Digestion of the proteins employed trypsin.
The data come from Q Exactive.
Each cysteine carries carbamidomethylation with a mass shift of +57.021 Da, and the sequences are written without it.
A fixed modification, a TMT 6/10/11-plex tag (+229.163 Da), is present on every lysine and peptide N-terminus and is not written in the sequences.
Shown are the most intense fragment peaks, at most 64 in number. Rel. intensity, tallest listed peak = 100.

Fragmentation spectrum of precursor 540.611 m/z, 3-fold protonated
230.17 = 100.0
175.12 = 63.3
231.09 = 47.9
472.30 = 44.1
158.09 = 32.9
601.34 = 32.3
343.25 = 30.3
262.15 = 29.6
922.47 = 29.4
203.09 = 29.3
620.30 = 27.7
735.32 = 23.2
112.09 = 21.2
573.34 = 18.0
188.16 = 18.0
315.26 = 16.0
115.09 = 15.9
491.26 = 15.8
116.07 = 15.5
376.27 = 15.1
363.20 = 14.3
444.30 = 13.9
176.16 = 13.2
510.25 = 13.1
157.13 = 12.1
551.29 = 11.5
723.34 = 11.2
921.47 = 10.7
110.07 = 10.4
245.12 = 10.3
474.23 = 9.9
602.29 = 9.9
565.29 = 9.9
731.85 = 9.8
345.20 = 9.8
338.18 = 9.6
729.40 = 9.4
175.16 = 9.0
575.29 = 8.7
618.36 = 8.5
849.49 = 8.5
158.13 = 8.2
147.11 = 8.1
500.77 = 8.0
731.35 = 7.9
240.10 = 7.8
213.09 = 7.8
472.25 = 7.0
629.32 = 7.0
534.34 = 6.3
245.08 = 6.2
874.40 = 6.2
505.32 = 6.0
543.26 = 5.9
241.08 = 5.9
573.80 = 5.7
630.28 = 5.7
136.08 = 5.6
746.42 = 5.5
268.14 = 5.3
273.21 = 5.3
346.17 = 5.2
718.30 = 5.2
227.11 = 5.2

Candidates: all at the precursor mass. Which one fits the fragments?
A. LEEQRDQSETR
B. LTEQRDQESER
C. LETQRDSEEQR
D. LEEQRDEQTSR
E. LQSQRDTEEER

It is D, LEEQRDEQTSR. The number of matched b and y ions is 9 for A, 4 for B, 4 for C, 14 for D and 2 for E.

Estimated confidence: firm, 99%
Fragment matches: y1 175.12, y2 262.15, y3 363.20, y4 491.26, y5 620.30, y6 735.32, y8²⁺ 510.25, b1 343.25, b2 472.30, b3 601.34, b4 729.40, b6²⁺ 500.77, b7²⁺ 565.29, b8²⁺ 629.32, y1-NH3 158.09, y2-NH3 245.12, y3-NH3 346.17, y4-NH3 474.23, y5-H2O 602.29, y6-NH3 718.30, y7-NH3 874.40, y10-H2O²⁺ 630.28, a1 315.26, a2 444.30, a3 573.34, internal-DE 245.08, Imm-R-NH3 112.09, tag ion 230.17